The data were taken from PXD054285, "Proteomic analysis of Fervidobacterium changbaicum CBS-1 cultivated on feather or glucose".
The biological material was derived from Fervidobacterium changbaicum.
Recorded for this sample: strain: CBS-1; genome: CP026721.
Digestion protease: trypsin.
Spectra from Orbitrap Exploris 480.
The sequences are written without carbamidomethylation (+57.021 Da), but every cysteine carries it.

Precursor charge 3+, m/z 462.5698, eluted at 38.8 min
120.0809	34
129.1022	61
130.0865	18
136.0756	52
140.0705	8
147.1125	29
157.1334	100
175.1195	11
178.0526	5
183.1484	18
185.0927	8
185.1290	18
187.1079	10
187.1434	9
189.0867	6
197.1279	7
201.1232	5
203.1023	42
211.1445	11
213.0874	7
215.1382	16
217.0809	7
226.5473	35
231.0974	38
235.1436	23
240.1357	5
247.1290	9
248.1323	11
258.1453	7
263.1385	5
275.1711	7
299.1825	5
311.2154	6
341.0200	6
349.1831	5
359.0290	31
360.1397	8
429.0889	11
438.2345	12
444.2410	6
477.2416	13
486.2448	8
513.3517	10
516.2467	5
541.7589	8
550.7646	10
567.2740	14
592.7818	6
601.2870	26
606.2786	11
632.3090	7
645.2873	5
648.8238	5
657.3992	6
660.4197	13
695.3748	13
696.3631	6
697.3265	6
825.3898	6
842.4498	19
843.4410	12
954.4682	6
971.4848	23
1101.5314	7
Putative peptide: ALTEEFKEYQK (confidence 0.99)
Modifications: none | Chemical formula: C63H96N14O21 | Theoretical neutral mass: 1384.6874 Da | Mass error: +0.1 ppm | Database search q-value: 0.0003 | Source protein: Serine hydroxymethyltransferase (glyA, A0ABX5QPU7) | Position in protein: 275-285 | Taxon: Fervidobacterium changbaicum | Observed mass: 1384.688 Da | Termini: one end was not made by the enzyme | Stretches of unproven order: A1-L2
Fragment ions: immonium F = 120.08; y1-H2O = 129.10; y1-NH3 = 130.09; immonium Y = 136.08; y1 = 147.11; a2 = 157.13; b2 = 185.13; LT-CO internal = 187.14; LT-H2O internal = 197.13; TE-CO internal = 203.10; TE-H2O internal = 213.09; LT internal = 215.14; TE internal = 231.10; y2-NH3 = 258.15; y2 = 275.17; TEE internal = 360.14; y3 = 438.23; y7-H2O^2 = 477.24; y7^2 = 486.24; y8-H2O^2 = 541.76; y8^2 = 550.76; y4 = 567.27; y9-NH3^2 = 592.78; y9^2 = 601.29; y10-H2O^2 = 648.82; y5 = 695.37; y6 = 842.45; y7-NH3 = 954.47; y7 = 971.48